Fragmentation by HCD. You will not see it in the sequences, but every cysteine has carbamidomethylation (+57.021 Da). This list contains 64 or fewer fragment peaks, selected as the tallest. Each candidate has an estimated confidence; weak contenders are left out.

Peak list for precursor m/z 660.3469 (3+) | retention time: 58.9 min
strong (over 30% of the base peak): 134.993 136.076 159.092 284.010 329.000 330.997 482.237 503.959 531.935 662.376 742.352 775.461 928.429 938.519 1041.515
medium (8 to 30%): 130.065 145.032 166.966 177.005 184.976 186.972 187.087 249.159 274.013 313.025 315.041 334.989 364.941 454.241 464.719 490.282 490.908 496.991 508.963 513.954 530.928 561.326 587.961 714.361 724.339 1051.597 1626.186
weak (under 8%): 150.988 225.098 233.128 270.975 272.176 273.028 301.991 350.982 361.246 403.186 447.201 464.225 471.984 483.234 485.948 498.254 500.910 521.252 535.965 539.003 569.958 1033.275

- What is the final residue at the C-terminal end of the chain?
  Lysine, symbol K.

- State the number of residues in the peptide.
  Number of residues: 17.

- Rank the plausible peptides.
  HSSGLPYWLYLTAETLK
Confidence: 0.99

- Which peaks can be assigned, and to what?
  * 159.092 = immonium W
* 742.352 = b7
* 482.237 = b5
* 938.519 = y8
* 775.461 = y7
* 928.429 = b8
* 662.376 = y6
* 136.076 = immonium Y
* 1041.515 = b9
* 1051.597 = y9
* 561.326 = y5
* 454.241 = a5
* 724.339 = b7-18
* 714.361 = a7
* 464.719 = b8^2
* 490.282 = y4
* 464.225 = b5-18
* 521.252 = b9^2
* 361.246 = y3
* 225.098 = b2
* 447.201 = internal-PYW

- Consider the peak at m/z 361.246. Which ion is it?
  The peak at m/z 361.246 comes from y3, that is, the last 3 residues (TLK), charge 1+.

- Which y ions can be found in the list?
  y3, y4, y5, y6, y7, y8 and y9.